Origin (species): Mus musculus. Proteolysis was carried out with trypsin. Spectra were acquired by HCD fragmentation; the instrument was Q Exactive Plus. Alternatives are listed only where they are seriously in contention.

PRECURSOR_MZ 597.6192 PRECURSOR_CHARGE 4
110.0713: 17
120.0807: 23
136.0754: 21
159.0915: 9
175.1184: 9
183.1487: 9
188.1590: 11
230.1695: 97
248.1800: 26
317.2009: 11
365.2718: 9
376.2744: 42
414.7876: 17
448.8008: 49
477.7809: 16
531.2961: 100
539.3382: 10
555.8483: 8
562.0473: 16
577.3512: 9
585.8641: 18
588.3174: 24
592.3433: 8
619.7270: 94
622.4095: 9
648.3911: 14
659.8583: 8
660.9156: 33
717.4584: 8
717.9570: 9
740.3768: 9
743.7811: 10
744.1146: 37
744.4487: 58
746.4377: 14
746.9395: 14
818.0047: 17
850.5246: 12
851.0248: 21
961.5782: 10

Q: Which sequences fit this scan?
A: (tmt)-SVDGPIRLPIVDK(tmt)YK(tmt), probability 99%

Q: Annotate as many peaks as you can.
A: 136.0754 (imm. Y), 230.1695 (tag ion), 317.2009 (b1+), 376.2744 (y1+), 448.8008 (y3++), 477.7809 (b7++), 531.2961 (b3+), 539.3382 (y2+), 555.8483 (y5++), 588.3174 (b4+), 619.7270 (y12+++), 660.9156 (y7++), 717.4584 (y8++), 717.9570 (y8++ isotope), 746.4377 (b12++), 746.9395 (b12++ isotope)